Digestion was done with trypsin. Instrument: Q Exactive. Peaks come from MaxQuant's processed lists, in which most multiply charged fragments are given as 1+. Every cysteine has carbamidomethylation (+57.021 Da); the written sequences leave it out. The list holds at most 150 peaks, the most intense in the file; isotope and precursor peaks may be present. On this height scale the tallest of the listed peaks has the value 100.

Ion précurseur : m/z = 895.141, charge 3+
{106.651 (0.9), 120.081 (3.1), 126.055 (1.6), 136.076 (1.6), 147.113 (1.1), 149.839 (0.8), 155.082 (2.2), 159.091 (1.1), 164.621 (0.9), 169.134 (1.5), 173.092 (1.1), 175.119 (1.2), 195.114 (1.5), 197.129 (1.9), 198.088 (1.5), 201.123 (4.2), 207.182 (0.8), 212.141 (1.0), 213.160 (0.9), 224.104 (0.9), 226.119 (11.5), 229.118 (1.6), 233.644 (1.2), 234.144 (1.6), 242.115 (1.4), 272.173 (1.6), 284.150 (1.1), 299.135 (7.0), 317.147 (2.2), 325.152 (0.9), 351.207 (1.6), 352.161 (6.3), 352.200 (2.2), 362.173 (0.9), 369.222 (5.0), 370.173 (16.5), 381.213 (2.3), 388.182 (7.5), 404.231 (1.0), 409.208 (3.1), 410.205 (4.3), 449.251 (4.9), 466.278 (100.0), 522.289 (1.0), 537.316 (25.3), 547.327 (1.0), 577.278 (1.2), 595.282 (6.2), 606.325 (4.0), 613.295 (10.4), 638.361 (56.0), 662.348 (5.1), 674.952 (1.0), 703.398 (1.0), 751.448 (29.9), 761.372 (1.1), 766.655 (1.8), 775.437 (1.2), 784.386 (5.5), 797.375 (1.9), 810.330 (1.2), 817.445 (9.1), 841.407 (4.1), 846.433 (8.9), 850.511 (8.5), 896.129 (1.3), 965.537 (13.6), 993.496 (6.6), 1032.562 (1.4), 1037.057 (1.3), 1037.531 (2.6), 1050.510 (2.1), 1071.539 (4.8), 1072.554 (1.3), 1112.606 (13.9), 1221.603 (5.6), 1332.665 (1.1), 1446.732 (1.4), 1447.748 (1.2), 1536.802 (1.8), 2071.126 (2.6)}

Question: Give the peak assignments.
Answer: {"175.119": "y1 +R", "272.173": "y2 +P", "369.222": "y3 +P", "466.278": "y4 +P", "233.644": "y4^2+", "537.316": "y5 +A", "638.361": "y6 +T", "751.448": "y7 +I", "850.511": "y8 +V", "965.537": "y9 +D", "1112.606": "y10 +F", "817.445": "y15^2+", "2071.126": "y20", "317.147": "b4", "388.182": "b5 +A", "613.295": "b7 +PQ", "797.375": "b9 +PS", "993.496": "b11 +PV", "1050.510": "b12 +G", "352.200": "y3-NH3", "449.251": "y4-NH3", "662.348": "y12-NH3^2+", "198.088": "b3-H2O", "299.135": "b4-H2O", "370.173": "b5-H2O", "595.282": "b7-H2O", "155.082": "GP internal", "169.134": "PV-CO internal", "173.092": "AT internal", "195.114": "PP internal", "197.129": "PV internal", "201.123": "DI-CO internal", "213.160": "VI internal", "226.119": "PQ internal", "229.118": "DI internal", "362.173": "FDV internal", "381.213": "PSPV internal", "409.208": "PPVD internal", "410.205": "PQPS internal", "522.289": "PPVDI internal", "547.327": "PVGPPV internal", "606.325": "PQPSPV internal", "120.081": "immonium F"}

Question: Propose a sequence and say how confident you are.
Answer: GSATAPQPSPVGPPVDIFDVITAPPPR
Est. probability: 99%

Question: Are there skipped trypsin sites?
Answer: No.

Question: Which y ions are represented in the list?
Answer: y1, y2, y3, y4, y5, y6, y7, y8, y9, y10, y15 and y20.

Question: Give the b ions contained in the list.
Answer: b4, b5, b7, b9, b11 and b12.

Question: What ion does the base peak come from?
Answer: Identity of m/z 466.278: y4 - the last 4 residues (PPPR), charge 1+.